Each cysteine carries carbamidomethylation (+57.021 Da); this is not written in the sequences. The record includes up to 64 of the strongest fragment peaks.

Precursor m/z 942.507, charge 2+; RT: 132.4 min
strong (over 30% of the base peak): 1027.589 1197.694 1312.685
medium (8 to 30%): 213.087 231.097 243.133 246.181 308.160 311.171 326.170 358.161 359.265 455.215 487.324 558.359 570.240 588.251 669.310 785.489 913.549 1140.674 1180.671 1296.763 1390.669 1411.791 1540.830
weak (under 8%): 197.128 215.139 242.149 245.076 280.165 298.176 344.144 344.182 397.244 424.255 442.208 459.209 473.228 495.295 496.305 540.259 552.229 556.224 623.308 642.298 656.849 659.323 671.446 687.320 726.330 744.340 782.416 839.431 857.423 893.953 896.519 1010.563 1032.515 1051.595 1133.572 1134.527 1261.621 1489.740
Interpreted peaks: [(246.18, "y2 +VK"), (359.27, "y3 +L"), (487.32, "y4 +Q"), (558.36, "y5 +A"), (671.45, "y6 +L"), (785.49, "y7 +N"), (913.55, "y8 +Q"), (1027.59, "y9 +N"), (1140.67, "y10 +I"), (1197.69, "y11 +G"), (1296.76, "y12 +V"), (1411.79, "y13 +D"), (1540.83, "y14 +E"), (231.10, "b2 +ET"), (344.18, "b3 +L"), (473.23, "b4 +E"), (588.25, "b5 +D"), (687.32, "b6 +V"), (744.34, "b7 +G"), (857.42, "b8 +I"), (896.52, "y8-17"), (1010.56, "y9-17"), (1180.67, "y11-17"), (213.09, "b2-18"), (326.17, "b3-18"), (455.22, "b4-18"), (570.24, "b5-18"), (669.31, "b6-18"), (726.33, "b7-18"), (659.32, "a6"), (215.14, "TL internal"), (242.15, "QL internal"), (243.13, "LE internal"), (245.08, "ED internal"), (344.14, "EDV internal"), (358.16, "LED internal"), (459.21, "TLED internal")]
Candidate: ETLEDVGINQNLAQLVK [near certain]
Mods: none
Chemical formula: C81H138N22O29
Calculated monoisotopic mass: 1883.0000 Da
Matched intensity: 74%
Bonds covered: 14 of 16
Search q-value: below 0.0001
Protein match: Iron-sulfur cluster carrier protein (mrp, O66946)
Protein positions: 13-29
Measured neutral mass: 1882.999 Da
Probably co-isolated: VPSLVEQTLNTAEEVEK (2+, m/z 943.49): b2 197.13, b4 397.24, y9 1032.52, y10 1133.57, y11 1261.62, y12 1390.67, y13 1489.74

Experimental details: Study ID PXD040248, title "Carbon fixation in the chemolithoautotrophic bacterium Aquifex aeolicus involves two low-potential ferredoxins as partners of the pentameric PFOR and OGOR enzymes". The analysed material came from Aquifex aeolicus. Sample conditions: strain: VF5; material: cells; medium: SME mineral medium with thiosulfate under H2/CO2; time: late exponential phase; extract: total protein extract (5% SDS), S-Trap digestion. Peptides were produced with trypsin as the protease. Run on Q Exactive, fragmented with HCD.